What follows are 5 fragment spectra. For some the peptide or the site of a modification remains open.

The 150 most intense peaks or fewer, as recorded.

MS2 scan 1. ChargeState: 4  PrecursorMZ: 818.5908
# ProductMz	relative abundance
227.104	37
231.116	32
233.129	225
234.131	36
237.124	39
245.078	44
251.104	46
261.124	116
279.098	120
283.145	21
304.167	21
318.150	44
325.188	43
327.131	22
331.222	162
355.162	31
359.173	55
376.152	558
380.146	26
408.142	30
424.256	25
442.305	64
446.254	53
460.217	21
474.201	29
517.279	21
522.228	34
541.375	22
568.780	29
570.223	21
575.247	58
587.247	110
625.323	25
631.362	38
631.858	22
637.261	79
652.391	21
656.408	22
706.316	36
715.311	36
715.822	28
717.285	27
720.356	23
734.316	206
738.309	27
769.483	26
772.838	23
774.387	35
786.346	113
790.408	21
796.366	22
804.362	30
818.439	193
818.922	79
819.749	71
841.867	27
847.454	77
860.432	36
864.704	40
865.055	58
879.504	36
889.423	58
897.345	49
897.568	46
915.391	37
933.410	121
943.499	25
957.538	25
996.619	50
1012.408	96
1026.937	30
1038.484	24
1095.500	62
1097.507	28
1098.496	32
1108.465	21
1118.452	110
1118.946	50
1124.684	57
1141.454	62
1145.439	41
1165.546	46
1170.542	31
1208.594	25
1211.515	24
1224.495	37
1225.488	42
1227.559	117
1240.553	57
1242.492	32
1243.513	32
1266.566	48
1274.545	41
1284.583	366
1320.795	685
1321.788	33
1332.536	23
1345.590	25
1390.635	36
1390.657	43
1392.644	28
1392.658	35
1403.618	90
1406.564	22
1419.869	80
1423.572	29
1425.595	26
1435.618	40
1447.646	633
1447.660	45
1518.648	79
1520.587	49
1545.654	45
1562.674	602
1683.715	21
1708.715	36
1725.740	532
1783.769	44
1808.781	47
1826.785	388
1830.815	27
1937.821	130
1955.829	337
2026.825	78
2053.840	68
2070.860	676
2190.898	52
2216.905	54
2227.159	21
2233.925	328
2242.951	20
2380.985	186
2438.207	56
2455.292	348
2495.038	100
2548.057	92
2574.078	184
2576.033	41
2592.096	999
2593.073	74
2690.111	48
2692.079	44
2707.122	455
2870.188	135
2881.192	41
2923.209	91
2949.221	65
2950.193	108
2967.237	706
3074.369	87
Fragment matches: none made
What it could be: no reliable match

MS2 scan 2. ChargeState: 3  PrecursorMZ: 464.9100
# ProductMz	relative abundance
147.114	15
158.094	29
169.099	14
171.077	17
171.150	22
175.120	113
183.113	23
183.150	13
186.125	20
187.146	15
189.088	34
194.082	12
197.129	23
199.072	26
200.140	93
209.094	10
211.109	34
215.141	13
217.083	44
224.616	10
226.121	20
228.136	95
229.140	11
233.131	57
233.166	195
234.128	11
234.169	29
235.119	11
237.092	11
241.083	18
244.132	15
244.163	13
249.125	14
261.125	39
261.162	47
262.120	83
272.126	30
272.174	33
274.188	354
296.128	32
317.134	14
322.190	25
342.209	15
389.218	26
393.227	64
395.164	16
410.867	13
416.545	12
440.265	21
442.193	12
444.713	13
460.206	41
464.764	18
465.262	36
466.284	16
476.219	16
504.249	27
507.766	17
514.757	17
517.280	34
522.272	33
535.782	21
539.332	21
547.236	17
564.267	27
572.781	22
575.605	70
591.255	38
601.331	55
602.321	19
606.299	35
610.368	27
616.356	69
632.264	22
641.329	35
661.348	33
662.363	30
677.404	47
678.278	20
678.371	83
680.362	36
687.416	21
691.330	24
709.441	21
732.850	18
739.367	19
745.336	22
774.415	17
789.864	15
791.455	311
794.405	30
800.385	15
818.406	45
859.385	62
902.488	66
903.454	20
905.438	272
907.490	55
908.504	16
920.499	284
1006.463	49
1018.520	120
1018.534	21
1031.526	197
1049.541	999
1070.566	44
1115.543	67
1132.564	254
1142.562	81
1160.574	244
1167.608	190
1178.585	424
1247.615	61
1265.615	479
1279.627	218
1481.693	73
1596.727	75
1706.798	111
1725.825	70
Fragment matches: 274.188 y2 | 905.438 y7 | 1132.564 y9 | 1279.627 y10 | 233.166 a2 | 1018.520 y8 | 175.120 y1 | 1115.543 y9-NH3 | 261.162 b2 | 818.406 y6 | 158.094 y1-NH3 | 234.169 a2 isotope | 504.249 y4 | 389.218 y3 | 800.385 y6-H2O | 444.713 y7-NH3^2
What it could be:
  LFNLSK[Carbamidomethyl]EDDVR | 60%
  LFNLSKE[Carbamidomethyl]DDVR | 10%
The doubt is over which residue is modified.

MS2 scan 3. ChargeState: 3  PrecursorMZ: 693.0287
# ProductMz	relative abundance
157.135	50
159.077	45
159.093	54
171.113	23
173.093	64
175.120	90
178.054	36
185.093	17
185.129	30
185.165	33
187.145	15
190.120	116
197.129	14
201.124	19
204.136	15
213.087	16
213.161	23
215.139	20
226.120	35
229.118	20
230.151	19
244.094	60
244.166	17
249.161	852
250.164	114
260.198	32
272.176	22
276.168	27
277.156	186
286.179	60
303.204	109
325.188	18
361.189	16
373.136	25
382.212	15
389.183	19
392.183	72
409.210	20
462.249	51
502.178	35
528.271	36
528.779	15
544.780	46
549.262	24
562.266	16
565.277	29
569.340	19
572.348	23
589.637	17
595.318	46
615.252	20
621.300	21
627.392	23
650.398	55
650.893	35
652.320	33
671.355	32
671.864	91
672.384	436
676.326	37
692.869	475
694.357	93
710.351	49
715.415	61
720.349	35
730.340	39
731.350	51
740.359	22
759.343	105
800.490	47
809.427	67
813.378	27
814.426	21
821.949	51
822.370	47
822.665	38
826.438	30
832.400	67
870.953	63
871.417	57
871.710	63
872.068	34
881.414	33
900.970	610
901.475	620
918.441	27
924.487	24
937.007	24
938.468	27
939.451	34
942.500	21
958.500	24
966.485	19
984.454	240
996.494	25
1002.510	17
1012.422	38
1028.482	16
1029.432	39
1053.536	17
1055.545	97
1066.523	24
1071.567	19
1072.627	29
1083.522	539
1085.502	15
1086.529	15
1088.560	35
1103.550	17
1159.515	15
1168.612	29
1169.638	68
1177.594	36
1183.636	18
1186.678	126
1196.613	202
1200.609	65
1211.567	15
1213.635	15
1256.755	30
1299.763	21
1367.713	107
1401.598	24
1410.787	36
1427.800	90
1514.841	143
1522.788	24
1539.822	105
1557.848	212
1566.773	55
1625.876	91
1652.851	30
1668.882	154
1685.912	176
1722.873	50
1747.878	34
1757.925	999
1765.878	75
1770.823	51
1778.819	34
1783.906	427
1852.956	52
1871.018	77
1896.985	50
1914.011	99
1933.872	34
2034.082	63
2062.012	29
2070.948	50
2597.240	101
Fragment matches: 249.161 a2 | 901.475 y14^2 isotope | 900.970 y14^2 | 672.384 y5 | 1783.906 b14-H2O | 1557.848 y12 | 277.156 b2 | 1685.912 y13 | 1668.882 y13-NH3 | 1186.678 y9 | 250.164 a2 isotope | 1914.011 y15 | 175.120 y1 | 392.183 b3 | 244.094 internal-DQ | 159.093 immonium W | 462.249 y3 | 1896.985 y15-NH3 | 800.490 y6 | 1410.787 y11-H2O | 502.178 internal-DQEE | 1072.627 y8 | 276.168 y2 | 373.136 internal-DQE | 1299.763 y10 | 229.118 internal-ID | 230.151 internal-TK | 201.124 internal-ID-CO
What it could be:
  YIDQEELNK[Carbamyl]TKPIWTR | 80%
  YIDQEELNKTK[Carbamyl]PIWTR | 10%
The doubt is over which residue is modified.

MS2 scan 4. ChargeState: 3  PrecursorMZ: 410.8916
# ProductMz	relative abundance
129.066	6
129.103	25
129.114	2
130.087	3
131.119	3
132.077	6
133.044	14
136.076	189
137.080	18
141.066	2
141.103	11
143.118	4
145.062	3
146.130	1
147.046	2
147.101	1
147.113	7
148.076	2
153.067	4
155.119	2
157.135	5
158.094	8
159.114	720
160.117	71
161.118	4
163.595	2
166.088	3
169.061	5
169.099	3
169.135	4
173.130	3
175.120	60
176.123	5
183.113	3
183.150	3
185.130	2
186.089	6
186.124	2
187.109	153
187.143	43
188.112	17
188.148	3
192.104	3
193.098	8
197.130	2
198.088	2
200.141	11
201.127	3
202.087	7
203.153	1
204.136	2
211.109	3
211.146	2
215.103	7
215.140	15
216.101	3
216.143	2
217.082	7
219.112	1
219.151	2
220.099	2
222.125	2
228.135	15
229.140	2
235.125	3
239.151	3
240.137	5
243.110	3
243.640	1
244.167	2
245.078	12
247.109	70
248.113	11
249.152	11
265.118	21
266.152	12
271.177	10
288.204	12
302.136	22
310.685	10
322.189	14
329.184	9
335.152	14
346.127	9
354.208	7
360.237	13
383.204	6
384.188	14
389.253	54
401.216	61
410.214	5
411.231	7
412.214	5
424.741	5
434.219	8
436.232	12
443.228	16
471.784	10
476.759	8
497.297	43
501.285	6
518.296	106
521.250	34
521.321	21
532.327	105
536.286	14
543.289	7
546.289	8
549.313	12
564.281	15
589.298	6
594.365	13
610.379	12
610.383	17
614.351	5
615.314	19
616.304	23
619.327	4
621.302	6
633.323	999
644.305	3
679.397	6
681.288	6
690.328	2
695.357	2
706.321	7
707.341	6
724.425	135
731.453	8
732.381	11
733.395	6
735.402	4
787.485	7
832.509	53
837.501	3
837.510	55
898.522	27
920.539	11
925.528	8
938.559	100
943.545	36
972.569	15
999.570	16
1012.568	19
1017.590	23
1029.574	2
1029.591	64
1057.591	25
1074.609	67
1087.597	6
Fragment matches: 136.076 immonium Y | 724.425 y5 | 938.559 y7 | 175.120 y1 | 837.510 y6 | 497.297 y3 | 265.118 a2 | 137.080 immonium Y isotope | 360.237 y2 | 610.379 y4 | 249.152 y3^2 | 920.539 y7-H2O | 158.094 y1-NH3 | 176.123 y1 isotope | 129.114 immonium R
What it could be:
  EYTINIHK[Carbamidomethyl]R | 70%

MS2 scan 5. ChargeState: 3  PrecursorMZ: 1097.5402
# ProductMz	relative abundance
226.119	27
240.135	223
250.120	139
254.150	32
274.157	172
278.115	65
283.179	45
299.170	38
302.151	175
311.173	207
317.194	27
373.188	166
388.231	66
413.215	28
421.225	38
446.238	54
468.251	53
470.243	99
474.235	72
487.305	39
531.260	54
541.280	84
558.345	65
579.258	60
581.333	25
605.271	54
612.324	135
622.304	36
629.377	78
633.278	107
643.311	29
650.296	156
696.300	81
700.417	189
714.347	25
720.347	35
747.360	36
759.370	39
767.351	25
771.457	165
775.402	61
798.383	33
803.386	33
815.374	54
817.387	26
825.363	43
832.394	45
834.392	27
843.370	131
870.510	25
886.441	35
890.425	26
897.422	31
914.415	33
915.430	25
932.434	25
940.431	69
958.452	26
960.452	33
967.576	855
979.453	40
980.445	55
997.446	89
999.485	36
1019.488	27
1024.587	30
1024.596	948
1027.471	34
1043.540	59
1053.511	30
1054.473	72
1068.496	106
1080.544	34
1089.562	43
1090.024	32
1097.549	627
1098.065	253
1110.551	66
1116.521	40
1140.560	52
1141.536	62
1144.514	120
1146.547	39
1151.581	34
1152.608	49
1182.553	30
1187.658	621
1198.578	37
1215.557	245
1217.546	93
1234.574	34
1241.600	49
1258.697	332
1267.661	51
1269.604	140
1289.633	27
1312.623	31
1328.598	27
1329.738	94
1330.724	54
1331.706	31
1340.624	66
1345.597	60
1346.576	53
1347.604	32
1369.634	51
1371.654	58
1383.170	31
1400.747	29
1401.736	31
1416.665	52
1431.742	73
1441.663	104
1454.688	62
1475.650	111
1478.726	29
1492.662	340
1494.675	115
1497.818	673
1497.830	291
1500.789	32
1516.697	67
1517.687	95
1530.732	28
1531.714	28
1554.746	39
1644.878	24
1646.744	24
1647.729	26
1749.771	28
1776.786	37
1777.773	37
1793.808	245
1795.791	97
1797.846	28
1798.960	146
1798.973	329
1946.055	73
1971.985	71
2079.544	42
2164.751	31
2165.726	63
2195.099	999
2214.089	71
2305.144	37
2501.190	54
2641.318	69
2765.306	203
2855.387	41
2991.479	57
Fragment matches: 1024.596 y12 | 967.576 y11 | 1497.818 y17 | 1097.549 precursor^3 | 1187.658 y13 | 1492.662 b13 | 1258.697 y14 | 1793.808 b16 | 240.135 internal-PAA | 311.173 internal-PAAA | 700.417 y8 | 302.151 internal-PGF | 373.188 internal-QFP | 771.457 y9 | 650.296 b6 | 1798.960 y20 | 250.120 a2 | 1475.650 b13-NH3 | 470.243 internal-PGFAP | 1329.738 y15 | 1217.546 b11 | 997.446 b9 | 541.280 internal-PGFPAA | 696.300 internal-PSYGYQ | 629.377 y7 | 1946.055 y21 | 474.235 internal-PAAAY | 1054.473 b10 | 2641.318 y27 | 388.231 y4 | 1110.551 y23-NH3^2 | 278.115 b2 | 558.345 y6 | 1345.597 b12 | 579.258 b5 | 531.260 internal-PAAAYG | 979.453 b9-H2O | 487.305 y5 | 1776.786 b16-NH3 | 747.360 b7 | 622.304 a6 | 254.150 internal-GPV | 1400.747 y16 | 834.392 b8 | 317.194 y3 | 870.510 y10 | 1644.878 y18 | 1646.744 b15
What it could be:
  [Carbamidomethyl]-GYPGFAPSYGYQFPGFPAAAYGPVAAAAVAAAR | 50%

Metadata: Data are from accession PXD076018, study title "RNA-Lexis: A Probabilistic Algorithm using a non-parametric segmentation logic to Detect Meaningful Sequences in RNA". The sample was taken from Homo sapiens. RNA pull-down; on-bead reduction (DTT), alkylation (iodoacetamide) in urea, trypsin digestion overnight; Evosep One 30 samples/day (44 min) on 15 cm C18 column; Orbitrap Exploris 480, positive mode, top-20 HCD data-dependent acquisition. The proteins had been digested by trypsin. The mass spectrometer used for acquisition was Orbitrap Exploris 480. Charge deconvolution was applied to those fragments whose charge was readable.